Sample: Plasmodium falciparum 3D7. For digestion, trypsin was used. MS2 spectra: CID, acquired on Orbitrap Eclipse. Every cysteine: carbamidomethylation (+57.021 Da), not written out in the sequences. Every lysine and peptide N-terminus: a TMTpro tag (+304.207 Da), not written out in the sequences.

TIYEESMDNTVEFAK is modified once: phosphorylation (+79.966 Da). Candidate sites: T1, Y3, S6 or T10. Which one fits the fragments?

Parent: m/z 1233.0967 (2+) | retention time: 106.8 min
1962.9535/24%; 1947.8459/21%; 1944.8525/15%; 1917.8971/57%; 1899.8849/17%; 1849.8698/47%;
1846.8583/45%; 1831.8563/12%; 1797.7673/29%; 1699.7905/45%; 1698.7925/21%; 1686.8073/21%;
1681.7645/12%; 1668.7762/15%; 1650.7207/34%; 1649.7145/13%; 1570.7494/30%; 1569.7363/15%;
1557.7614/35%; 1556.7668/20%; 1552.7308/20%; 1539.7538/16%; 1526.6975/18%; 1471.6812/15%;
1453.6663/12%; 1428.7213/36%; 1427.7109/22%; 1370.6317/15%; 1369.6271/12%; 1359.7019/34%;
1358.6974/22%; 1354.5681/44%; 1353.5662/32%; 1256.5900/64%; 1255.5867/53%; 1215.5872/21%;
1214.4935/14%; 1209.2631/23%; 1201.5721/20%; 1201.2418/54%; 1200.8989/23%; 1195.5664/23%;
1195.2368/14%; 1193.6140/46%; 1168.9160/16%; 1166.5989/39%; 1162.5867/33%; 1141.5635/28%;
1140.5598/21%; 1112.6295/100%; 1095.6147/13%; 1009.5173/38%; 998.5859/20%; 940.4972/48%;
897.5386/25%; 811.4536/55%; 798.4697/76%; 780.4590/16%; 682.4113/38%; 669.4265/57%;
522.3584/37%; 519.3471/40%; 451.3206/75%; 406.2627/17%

The modification is placed on S6, which gives TIYEES(ph)MDNTVEFAK. The fragment evidence, b3 at 682.4113, b4 at 811.4536 and b5 at 940.4972, agrees with S6 but not with Y3. S6, not T10, is consistent with y7 at 1112.6295, b8 at 1353.5662 and y9 at 1358.6974. Ion evidence (b2 at 519.3471, b4 at 811.4536 and b5 at 940.4972) fits S6, not T1.

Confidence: 99%
Peak assignments: 406.2627 b1; 451.3206 y1; 519.3471 b2; 522.3584 y2; 669.4265 y3; 682.4113 b3; 780.4590 y4-H2O; 798.4697 y4; 811.4536 b4; 897.5386 y5; 940.4972 b5; 998.5859 y6; 1009.5173 b6-H3PO4; 1112.6295 y7; 1140.5598 b7-H3PO4; 1141.5635 b7-H3PO4 iso1; 1255.5867 b8-H3PO4; 1256.5900 b8-H3PO4 iso1; 1353.5662 b8; 1354.5681 b8 iso1; 1358.6974 y9; 1359.7019 y9 iso1; 1369.6271 b9-H3PO4; 1370.6317 b9-H3PO4 iso1; 1427.7109 y10-H3PO4; 1428.7213 y10-H3PO4 iso1; 1556.7668 y11-H3PO4; 1557.7614 y11-H3PO4 iso1; 1569.7363 b11-H3PO4; 1649.7145 b11-H2O; 1698.7925 b12-H3PO4